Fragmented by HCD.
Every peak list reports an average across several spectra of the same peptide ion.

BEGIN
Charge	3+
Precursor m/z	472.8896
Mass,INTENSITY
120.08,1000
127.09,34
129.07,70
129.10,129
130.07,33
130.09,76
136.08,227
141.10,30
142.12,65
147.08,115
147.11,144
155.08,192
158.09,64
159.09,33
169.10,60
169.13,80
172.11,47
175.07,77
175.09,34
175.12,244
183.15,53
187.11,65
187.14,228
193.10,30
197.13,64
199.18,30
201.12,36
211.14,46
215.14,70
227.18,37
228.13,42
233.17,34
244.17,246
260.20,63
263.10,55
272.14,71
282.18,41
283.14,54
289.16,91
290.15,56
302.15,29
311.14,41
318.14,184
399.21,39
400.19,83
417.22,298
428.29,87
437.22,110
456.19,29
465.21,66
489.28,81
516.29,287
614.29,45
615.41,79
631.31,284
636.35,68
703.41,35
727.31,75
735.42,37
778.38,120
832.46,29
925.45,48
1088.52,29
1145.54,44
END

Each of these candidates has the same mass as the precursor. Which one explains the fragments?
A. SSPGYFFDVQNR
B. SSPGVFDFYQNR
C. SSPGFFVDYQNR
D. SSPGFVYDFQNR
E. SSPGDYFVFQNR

A, peptide SSPGYFFDVQNR. The matched b and y ions number 10 for A, 6 for B, 6 for C, 6 for D and 6 for E.

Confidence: near certain, 99%
Ions assigned: imm. F = 120.08 | internal-PG-CO = 127.09 | imm. Y = 136.08 | a2 = 147.08 | internal-PG = 155.08 | y1-NH3 = 158.09 | b2 = 175.07 | y1 = 175.12 | internal-VQ = 228.13 | internal-FD = 263.10 | y2-NH3 = 272.14 | y2 = 289.16 | b4-H2O = 311.14 | internal-PGY = 318.14 | y3-H2O = 399.21 | y3-NH3 = 400.19 | y3 = 417.22 | internal-PGYF = 465.21 | y4 = 516.29 | y5-NH3 = 614.29 | y5 = 631.31 | internal-PGYFFD = 727.31 | y6 = 778.38 | y7 = 925.45 | y8 = 1088.52 | y9 = 1145.54